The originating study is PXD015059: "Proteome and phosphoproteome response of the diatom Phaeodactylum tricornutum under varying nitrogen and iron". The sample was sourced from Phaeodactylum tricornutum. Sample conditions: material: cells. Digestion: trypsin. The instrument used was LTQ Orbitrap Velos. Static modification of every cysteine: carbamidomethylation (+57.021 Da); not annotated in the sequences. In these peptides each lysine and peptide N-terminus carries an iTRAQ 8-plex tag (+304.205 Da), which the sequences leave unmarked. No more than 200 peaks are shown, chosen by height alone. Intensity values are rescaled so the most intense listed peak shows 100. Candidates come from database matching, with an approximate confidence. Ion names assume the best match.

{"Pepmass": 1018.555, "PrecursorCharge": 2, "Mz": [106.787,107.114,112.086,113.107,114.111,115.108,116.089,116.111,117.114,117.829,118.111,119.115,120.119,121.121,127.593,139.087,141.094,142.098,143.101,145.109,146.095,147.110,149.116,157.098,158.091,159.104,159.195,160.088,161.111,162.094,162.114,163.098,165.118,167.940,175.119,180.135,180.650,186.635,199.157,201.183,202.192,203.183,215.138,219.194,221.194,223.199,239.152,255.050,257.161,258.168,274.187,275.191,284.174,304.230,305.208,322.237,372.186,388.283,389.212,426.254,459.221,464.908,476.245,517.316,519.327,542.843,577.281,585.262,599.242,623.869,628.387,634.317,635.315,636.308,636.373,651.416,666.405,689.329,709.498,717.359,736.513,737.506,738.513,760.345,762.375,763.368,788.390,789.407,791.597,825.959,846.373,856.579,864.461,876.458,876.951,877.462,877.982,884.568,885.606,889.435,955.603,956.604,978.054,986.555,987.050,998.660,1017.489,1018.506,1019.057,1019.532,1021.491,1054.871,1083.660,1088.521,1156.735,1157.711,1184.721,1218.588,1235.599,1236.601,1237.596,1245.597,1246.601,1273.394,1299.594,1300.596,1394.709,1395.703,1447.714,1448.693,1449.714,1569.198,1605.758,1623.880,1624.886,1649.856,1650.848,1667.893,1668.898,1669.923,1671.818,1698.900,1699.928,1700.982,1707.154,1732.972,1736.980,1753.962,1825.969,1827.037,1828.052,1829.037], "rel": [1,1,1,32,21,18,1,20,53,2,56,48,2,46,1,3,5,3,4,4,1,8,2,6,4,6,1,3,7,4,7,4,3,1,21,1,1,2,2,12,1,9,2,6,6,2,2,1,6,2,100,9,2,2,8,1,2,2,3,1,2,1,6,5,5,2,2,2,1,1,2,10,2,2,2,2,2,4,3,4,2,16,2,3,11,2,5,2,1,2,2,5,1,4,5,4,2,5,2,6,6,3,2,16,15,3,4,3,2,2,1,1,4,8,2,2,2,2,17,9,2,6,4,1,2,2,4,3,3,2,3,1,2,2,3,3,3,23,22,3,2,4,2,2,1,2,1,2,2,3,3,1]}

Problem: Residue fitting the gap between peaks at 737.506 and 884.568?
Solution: Between the peaks lies a gap of 147.062, matching phenylalanine (F), for which the residue mass is 147.068.

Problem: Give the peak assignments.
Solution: y1 +R 175.12; y2 +V 274.19; y3 +D 389.21; y4 +S 476.25; y5 +T 577.28; y6 +G 634.32; y12 1299.59; b1 +K 737.51; b2 +F 884.57; b3 +A 955.60; b4 +Q 1083.66; b5 +T 1184.72; b6 2+ +A 628.39; y1-NH3 158.09; y2-NH3 257.16; y3-NH3 372.19; y4-NH3 459.22; y8-CH4SO 788.39; y9-CH4SO 889.44; y10-CH4SO 1017.49; y12-CH4SO 1235.60; a2 856.58; parent-CH4SO 2+ 986.56; Imm-R-NH3 112.09; tag reporter 113.11; tag reporter 114.11; tag reporter 115.11; tag reporter 116.11; tag reporter 117.11; tag reporter 118.11; tag reporter 119.12; tag reporter 120.12; tag reporter 121.12; y2 isotope 275.19; y6 isotope 635.32; b1 isotope 738.51; b3 isotope 956.60; parent-CH4SO 2+ isotope 987.05; y12-CH4SO isotope 1236.60; y12-CH4SO 2nd isotope 1237.60; y12 isotope 1300.60

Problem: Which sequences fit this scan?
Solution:
* KFAQTAM[Oxidation]GTSDVR 99%

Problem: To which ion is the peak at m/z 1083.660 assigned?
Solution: That peak, m/z 1083.660, is b4: the first 4 residues (KFAQ), charge 1+.

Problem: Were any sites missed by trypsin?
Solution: 1 skipped, after K1.